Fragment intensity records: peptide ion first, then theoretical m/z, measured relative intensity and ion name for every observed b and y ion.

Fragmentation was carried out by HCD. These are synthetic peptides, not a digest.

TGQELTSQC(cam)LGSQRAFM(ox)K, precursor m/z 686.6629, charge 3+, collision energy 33
(147.113, 149) [y1]
(159.076, 346) [b2]
(287.135, 435) [b3]
(294.148, 206) [y2]
(416.178, 300) [b4]
(441.217, 81) [y3]
(442.226, 30) [y7^2]
(470.737, 72) [y8^2]
(512.254, 88) [y4]
(527.279, 67) [y9^2]
(529.262, 53) [b5]
(607.294, 284) [y10^2]
(630.309, 91) [b6]
(668.355, 89) [y5]
(671.324, 170) [y11^2]
(714.840, 685) [y12^2]
(765.364, 999) [y13^2]
(796.413, 84) [y6]
(821.906, 545) [y14^2]
(883.445, 127) [y7]
(886.427, 423) [y15^2]
(940.467, 547) [y8]
(950.456, 39) [y16^2]
(978.967, 32) [y17^2]
(1053.551, 230) [y9]
(1213.582, 234) [y10]
(1341.640, 41) [y11]
(1428.672, 65) [y12]
(1529.720, 31) [y13]

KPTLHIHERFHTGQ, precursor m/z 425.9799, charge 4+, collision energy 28
(147.076, 554) [y1]
(204.098, 77) [y2]
(226.155, 38) [b2]
(289.176, 50) [b5^2]
(305.146, 58) [y3]
(375.525, 50) [y9^3]
(458.906, 67) [y11^3]
(466.258, 64) [b11^3]
(499.941, 54) [b12^3]
(506.241, 163) [y8^2]
(518.948, 372) [b13^3]
(524.939, 999) [y13^3]
(562.783, 131) [y9^2]
(577.346, 47) [b5]
(631.313, 95) [y10^2]
(687.855, 108) [y11^2]
(738.379, 113) [y12^2]

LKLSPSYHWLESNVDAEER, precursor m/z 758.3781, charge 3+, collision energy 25
(175.119, 65) [y1]
(242.186, 593) [b2]
(270.181, 140) [b5^2]
(304.162, 116) [y2]
(355.270, 226) [b3]
(433.204, 23) [y3]
(442.302, 119) [b4]
(460.209, 10) [y8^2]
(463.758, 87) [b8^2]
(504.241, 147) [y4]
(556.798, 158) [b9^2]
(581.273, 8) [y10^2]
(613.340, 149) [b10^2]
(619.268, 213) [y5]
(674.312, 43) [y11^2]
(677.861, 143) [b11^2]
(718.337, 99) [y6]
(742.842, 113) [y12^2]
(778.399, 68) [b13^2]
(789.451, 27) [b7]
(824.374, 19) [y13^2]
(827.933, 68) [b14^2]
(832.380, 75) [y7]
(867.890, 27) [y14^2]
(885.446, 40) [b15^2]
(916.416, 511) [y15^2]
(919.412, 182) [y8]
(926.509, 98) [b8]
(959.932, 475) [y16^2]
(985.486, 35) [b17^2]
(1016.474, 999) [y17^2]
(1048.454, 210) [y9]
(1080.521, 21) [y18^2]
(1112.589, 15) [b9]
(1161.538, 167) [y10]
(1347.618, 71) [y11]
(1484.676, 24) [y12]

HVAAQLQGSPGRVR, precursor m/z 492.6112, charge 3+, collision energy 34
(175.119, 94) [y1]
(237.135, 216) [b2]
(379.209, 21) [b4]
(428.741, 12) [y8^2]
(485.283, 35) [y9^2]
(507.267, 43) [b5]
(549.312, 30) [y10^2]
(584.363, 30) [y5]
(584.831, 90) [y11^2]
(620.349, 999) [y12^2]
(620.352, 999) [b6]
(669.884, 404) [y13^2]
(728.416, 30) [y7]
(856.475, 19) [y8]

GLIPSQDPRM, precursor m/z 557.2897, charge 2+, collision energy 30
(150.058, 2) [y1]
(171.113, 112) [b2]
(284.197, 51) [b3]
(306.159, 2) [y2]
(323.652, 4) [y5^2]
(367.169, 3) [y6^2]
(381.250, 3) [b4]
(403.212, 999) [y3]
(415.695, 402) [y7^2]
(472.237, 29) [y8^2]
(518.239, 16) [y4]
(646.298, 64) [y5]
(733.330, 124) [y6]
(830.383, 799) [y7]
(943.467, 19) [y8]

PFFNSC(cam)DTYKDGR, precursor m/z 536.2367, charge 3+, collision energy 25
(175.119, 3) [y1]
(232.140, 172) [y2]
(238.135, 5) [y4^2]
(245.128, 236) [b2]
(319.666, 6) [y5^2]
(347.167, 45) [y3]
(370.190, 66) [y6^2]
(392.197, 37) [b3]
(475.262, 47) [y4]
(506.240, 19) [b4]
(507.719, 27) [y8^2]
(551.235, 109) [y9^2]
(593.272, 5) [b5]
(608.257, 249) [y10^2]
(638.326, 32) [y5]
(681.791, 999) [y11^2]
(688.285, 87) [b11^2]
(739.373, 31) [y6]
(755.325, 502) [y12^2]
(854.400, 25) [y7]
(868.329, 33) [b7]
(969.377, 12) [b8]
(1014.431, 12) [y8]
(1101.463, 28) [y9]
(1132.440, 16) [b9]
(1215.506, 11) [y10]

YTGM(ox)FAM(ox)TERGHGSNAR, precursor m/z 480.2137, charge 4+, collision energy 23
(175.119, 29) [y1]
(265.118, 181) [b2]
(411.191, 21) [y11^3]
(427.721, 17) [y8^2]
(434.870, 36) [y12^3]
(447.231, 24) [y4]
(472.201, 23) [b12^3]
(483.893, 115) [y13^3]
(504.252, 30) [y5]
(532.905, 75) [y14^3]
(542.766, 79) [y10^2]
(551.912, 999) [y15^3]
(585.595, 522) [y16^3]
(616.283, 122) [y11^2]
(641.311, 37) [y6]
(651.802, 112) [y12^2]
(725.336, 186) [y13^2]
(798.854, 16) [y14^2]

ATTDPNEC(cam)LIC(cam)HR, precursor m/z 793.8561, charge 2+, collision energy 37
(173.092, 341) [b2]
(175.119, 502) [y1]
(312.178, 219) [y2]
(472.209, 660) [y3]
(551.250, 108) [y8^2]
(585.293, 479) [y4]
(599.776, 353) [y9^2]
(600.262, 116) [b6]
(698.377, 320) [y5]
(858.407, 533) [y6]
(987.450, 400) [y7]
(1101.493, 267) [y8]
(1198.546, 999) [y9]